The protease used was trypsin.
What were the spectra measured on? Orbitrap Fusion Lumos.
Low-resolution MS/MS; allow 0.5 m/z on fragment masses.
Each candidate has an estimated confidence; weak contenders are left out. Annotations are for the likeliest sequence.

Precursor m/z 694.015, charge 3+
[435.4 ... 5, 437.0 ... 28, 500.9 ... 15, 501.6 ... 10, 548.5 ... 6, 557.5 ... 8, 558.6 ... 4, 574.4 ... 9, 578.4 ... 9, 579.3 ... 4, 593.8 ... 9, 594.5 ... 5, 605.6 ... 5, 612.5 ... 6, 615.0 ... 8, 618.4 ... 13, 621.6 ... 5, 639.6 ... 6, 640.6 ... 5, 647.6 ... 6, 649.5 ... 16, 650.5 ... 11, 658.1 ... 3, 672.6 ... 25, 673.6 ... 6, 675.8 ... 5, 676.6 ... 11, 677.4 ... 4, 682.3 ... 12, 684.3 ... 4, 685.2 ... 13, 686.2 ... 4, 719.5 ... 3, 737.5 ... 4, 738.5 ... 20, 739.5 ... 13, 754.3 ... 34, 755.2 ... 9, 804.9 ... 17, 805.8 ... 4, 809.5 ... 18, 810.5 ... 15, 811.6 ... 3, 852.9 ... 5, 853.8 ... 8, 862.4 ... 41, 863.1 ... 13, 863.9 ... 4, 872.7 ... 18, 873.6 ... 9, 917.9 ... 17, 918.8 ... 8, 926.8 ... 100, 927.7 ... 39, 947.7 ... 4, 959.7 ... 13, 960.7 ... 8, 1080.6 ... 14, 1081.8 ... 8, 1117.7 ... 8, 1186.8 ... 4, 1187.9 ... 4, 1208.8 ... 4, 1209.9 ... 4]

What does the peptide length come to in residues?
Residue count: 18.

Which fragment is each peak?
435.4 y(3) +PYR, 437.0 y(8)²⁺, 500.9 y(9)²⁺ +K, 557.5 y(10)²⁺ +I, 615.0 y(11)²⁺ +D, 672.6 y(12)²⁺ +D, 754.3 y(13)²⁺ +Y, 804.9 y(14)²⁺ +T, 862.4 y(15)²⁺ +D, 926.8 y(16)²⁺ +E, 574.4 b(5), 863.1 b(16)-H2O²⁺

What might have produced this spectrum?
DIEDTYDDIKPGAVIPYR
Confidence: very strong, 99%

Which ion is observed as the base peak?
That peak, m/z 926.8, is y(16)²⁺: the last 16 residues (EDTYDDIKPGAVIPYR), charge 2+.

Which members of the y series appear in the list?
y3, y8, y9, y10, y11, y12, y13, y14, y15 and y16.

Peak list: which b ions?
b5.